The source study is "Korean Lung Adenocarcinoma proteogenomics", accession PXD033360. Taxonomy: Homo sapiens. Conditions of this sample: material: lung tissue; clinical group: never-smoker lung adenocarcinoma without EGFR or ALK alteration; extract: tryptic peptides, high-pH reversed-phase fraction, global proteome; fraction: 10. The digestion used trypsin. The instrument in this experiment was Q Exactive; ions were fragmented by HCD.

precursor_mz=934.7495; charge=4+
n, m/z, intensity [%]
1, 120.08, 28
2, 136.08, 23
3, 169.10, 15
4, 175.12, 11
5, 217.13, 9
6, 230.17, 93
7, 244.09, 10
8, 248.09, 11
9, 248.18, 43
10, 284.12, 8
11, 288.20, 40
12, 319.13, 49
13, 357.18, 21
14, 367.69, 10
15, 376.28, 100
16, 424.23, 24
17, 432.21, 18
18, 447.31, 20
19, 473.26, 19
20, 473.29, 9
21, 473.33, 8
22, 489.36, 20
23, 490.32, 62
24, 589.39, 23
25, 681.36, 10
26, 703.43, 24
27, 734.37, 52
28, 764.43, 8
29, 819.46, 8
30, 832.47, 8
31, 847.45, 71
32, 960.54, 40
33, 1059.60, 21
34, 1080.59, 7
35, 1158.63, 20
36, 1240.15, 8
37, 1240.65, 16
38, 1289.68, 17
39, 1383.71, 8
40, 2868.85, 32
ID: [TMT6plex]-DQFNLIVFSTEATQW[Oxidation]RPSLVPASAENVNK[TMT6plex] [20%]; or [TMT6plex]-DQFNLIVFSTEATQWRP[Oxidation]SLVPASAENVNK[TMT6plex] [15%]
Localization is not certain.
What each peak is (first sequence):
120.08	Imm-F
169.10	int. PA
230.17	tag ion
244.09	int. EN
376.28	y1
473.26	b2
473.29	y2-NH3
490.32	y2
589.39	y3
703.43	y4
734.37	b4
819.46	a5
832.47	y5
847.45	b5
960.54	b6
1059.60	b7
1158.63	y9
1240.15	b19^2+
1240.65	b19^2+ iso1
1289.68	b20^2+